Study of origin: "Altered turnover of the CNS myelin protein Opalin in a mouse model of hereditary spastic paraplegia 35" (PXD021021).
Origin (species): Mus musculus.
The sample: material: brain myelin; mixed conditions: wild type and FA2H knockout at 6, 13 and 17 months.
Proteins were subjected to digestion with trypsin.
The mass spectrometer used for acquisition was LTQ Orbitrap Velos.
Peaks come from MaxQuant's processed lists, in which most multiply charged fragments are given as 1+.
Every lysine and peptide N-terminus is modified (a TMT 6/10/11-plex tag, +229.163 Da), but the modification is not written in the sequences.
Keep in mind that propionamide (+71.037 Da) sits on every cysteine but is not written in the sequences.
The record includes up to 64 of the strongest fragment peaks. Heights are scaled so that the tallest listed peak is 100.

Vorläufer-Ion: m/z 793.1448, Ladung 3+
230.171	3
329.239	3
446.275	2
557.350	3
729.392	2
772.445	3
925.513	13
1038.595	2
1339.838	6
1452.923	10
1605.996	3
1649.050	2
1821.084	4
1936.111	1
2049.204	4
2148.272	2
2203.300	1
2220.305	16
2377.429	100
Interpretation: VLDSGAPIKIPVGPETLGR
Est. probability: 0.99
Modified residues: only the fixed ones
Molecular formula: C102[13C]8H187N25[15N]2O30
Bonds covered: 9 of 18
From protein: ATP synthase F(1) complex catalytic subunit beta, mitochondrial (Atp5f1b, P56480)
Residues: 125-143
Protein's organism: Mus musculus
Order taken from the database: S4-A6, P7-K9, P11-V12, G13-E15, T16-G18
Marked peaks:
446.275 y4
729.392 y7
925.513 y9
1038.595 y10
1605.996 y13
1821.084 y16
1936.111 y17
2049.204 y18
329.239 b1
557.350 b3
772.445 b6
1339.838 b9
1452.923 b10
1649.050 b12
2203.300 b18
2377.429 p
230.171 whole tag